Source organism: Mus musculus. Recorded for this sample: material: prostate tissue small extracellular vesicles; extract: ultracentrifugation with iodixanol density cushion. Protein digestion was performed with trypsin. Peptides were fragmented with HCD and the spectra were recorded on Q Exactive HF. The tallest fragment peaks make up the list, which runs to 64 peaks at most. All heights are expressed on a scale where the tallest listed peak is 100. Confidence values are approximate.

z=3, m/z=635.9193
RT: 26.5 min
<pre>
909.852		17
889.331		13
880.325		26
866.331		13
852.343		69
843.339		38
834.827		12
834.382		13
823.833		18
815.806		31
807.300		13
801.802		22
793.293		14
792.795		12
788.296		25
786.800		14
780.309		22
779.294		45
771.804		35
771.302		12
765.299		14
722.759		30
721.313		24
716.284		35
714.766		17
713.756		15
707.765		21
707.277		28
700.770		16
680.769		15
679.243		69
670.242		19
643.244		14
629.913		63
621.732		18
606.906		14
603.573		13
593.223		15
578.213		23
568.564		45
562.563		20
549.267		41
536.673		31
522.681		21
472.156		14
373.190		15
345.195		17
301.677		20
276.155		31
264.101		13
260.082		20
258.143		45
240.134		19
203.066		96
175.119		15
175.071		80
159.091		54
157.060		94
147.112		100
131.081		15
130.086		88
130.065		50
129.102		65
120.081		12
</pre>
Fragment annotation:
y1 +K 147.112
y2 +E 276.155
y4 +SW 549.267
y6 +GD 721.313
y12++ 680.769
y13++ +A 716.284
y14++ +Q 780.309
y15++ +S 823.833
y16++ +G 852.343
y16+++ 568.564
y17++ +D 909.852
y17+++ 606.906
b2 +SD 203.066
y1-H2O 129.102
y1-NH3 130.086
y2-H2O 258.143
y10-NH3++ 593.223
y13-H2O++ 707.277
y13-NH3++ 707.765
y14-H2O++ 771.302
y14-NH3++ 771.804
y16-H2O++ 843.339
a2 175.071
prec-H2O+++ 629.913
imm. W 159.091
Best hit: SDGSQAASSNELGDSWEK with a calcium ion in place of two protons (+37.947 Da); the site is not settled (highly likely)
From protein: Mucin-2 (Fcgbpl1, E9PVG8); Protein's organism: Mus musculus